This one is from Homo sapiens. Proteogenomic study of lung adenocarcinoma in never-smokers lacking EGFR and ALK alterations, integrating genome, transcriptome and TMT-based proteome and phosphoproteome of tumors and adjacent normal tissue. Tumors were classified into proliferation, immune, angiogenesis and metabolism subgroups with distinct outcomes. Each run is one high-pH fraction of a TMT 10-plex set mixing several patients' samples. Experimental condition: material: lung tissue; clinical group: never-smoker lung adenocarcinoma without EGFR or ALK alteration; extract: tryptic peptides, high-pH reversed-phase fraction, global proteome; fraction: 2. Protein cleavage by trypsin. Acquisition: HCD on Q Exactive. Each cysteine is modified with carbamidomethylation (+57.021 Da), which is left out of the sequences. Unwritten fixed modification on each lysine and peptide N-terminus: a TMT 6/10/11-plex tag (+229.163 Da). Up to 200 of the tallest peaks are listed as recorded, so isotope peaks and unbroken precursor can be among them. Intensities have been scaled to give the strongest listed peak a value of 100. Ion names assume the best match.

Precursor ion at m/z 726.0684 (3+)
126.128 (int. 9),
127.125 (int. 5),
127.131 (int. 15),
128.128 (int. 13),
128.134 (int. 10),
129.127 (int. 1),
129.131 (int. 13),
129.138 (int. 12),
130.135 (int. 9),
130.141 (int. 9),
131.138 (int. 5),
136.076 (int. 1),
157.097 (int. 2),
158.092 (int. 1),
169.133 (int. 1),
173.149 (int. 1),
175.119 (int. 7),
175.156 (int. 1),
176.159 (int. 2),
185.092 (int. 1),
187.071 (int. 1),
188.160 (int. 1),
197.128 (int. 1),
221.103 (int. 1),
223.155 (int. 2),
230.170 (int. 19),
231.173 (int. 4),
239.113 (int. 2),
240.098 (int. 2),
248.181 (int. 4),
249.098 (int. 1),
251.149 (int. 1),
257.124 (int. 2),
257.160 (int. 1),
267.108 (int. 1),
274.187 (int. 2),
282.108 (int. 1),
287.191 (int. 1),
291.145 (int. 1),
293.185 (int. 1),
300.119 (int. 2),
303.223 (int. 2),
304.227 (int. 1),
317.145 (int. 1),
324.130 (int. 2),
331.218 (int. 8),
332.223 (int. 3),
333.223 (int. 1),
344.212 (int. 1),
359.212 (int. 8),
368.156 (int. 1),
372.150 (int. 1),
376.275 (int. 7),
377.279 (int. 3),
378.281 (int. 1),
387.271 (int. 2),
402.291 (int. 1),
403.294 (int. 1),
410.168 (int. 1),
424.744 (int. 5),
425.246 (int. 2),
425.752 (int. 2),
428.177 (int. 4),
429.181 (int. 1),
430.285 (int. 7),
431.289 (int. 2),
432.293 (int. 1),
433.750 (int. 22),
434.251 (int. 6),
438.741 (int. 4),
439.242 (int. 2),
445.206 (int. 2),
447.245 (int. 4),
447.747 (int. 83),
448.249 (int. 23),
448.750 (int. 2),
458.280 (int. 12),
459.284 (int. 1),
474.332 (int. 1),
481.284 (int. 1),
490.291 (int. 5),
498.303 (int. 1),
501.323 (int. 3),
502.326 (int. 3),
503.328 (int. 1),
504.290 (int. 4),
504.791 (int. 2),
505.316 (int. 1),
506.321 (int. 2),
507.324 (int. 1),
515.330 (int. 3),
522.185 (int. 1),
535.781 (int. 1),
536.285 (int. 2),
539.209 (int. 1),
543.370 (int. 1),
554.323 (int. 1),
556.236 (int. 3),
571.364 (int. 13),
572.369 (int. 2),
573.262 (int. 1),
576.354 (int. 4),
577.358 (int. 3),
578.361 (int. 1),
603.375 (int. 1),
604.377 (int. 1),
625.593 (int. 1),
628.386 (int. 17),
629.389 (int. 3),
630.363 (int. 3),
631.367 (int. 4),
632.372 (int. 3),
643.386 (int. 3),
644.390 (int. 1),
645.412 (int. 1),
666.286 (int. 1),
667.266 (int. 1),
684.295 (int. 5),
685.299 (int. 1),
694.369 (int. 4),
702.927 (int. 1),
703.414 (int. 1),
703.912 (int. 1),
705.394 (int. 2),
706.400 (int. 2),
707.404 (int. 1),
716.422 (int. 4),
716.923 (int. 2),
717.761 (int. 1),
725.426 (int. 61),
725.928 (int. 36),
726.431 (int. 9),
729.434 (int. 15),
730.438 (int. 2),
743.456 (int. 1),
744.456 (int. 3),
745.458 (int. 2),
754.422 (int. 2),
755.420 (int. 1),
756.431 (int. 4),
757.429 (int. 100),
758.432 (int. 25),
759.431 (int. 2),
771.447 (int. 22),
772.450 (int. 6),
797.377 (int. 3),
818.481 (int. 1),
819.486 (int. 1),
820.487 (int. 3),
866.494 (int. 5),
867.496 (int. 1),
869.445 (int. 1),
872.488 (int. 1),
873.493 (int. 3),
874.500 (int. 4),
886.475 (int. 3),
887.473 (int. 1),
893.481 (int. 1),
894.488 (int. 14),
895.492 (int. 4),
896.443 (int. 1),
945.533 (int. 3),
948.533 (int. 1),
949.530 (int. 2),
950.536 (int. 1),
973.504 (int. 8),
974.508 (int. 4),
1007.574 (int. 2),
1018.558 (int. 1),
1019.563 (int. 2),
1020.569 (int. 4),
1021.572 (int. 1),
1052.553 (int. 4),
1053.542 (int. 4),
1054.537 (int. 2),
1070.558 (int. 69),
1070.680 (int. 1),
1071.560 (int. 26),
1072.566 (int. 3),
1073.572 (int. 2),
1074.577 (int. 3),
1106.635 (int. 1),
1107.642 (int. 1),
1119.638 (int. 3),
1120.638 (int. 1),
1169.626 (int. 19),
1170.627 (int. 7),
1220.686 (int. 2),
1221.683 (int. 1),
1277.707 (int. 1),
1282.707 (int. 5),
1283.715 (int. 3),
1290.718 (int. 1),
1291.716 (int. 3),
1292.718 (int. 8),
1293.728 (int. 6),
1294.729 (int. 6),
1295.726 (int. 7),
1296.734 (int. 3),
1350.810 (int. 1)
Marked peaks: b(5) (757.429), b(6)²⁺ (447.747), y(9) (1070.558), y(9) M+1 (1071.560), b(5) M+1 (758.432), b(6)²⁺ M+1 (448.249), y(6) (771.447), y(10) (1169.626), tag ion (230.170), b(4) (628.386), reporter ion (127.131), a(5) (729.434), b(6) (894.488), b(3) (571.364), reporter ion (128.128), reporter ion (129.131), reporter ion (129.138), b(2) (458.280), reporter ion (128.134), reporter ion (130.141), reporter ion (130.135), reporter ion (126.128), a(1) (331.218), y(8) (973.504), b(1) (359.212), a(2) (430.285), y(1) (175.119), y(10) M+1 (1170.627), y(6) M+1 (772.450), y(11) (1282.707), a(6) (866.494), internal PSDQQQ (684.295), reporter ion (131.138), reporter ion (127.125), b(7)²⁺ (504.290), b(6)-H2O²⁺ (438.741), b(11)-H2O²⁺ (694.369), b(6) M+1 (895.492), tag ion M+1 (231.173), y(8) M+1 (974.508), internal PSDQ (428.177), y(9)-H2O (1052.553), a(1) M+1 (332.223), internal PSDQQ (556.236), y(11) M+1 (1283.715), y(9) M+2 (1072.566), b(4) M+1 (629.389), y(7) (886.475), y(4) (515.330), y(5) (643.386), y(6)-NH3 (754.422), internal PSD (300.119), internal GEH (324.130), b(6)²⁺ M+2 (448.750), internal HI-CO (223.155), a(5) M+1 (730.438), internal QQ (257.124), b(6)-H2O²⁺ M+1 (439.242), b(3) M+1 (572.369), a(2) M+1 (431.289), internal EH-CO (239.113), y(3) (387.271), y(2) (274.187), b(7) (1007.574), b(5) M+2 (759.431), b(7)²⁺ M+1 (504.791), internal PS-CO (157.097), y(9) M+3 (1073.572), internal PS (185.092), internal EH (267.108), a(6) M+1 (867.496), b(10) (1290.718), y(7) M+1 (887.473), b(2) M+1 (459.284), y(2)-NH3 (257.160), internal GE (187.071), internal EH-H2O (249.098), a(1) M+2 (333.223), y(9)²⁺ (535.781), y(7)-NH3 (869.445), y(4)-NH3 (498.303), y(6)-NH3 M+1 (755.420), a(3) (543.370), internal PSDQQQ M+1 (685.299), a(2) M+2 (432.293), internal PSD-H2O (282.108), internal HI (251.149), internal DQQ (372.150), b(8) M+1 (1107.642), b(8) (1106.635), internal VP-CO (169.133), reporter ion (129.127), y(1)-NH3 (158.092), y(5) M+1 (644.390), internal PSDQ M+1 (429.181), internal VP (197.128)
Peptide: EVLGEHIVPSDQQQIVR
Probability: 99%
Elemental formula: C92[13C]4H159N26[15N]O30
Calculated monoisotopic mass: 2175.1851 Da
Organism: Homo sapiens
Residues whose order the peaks leave open: none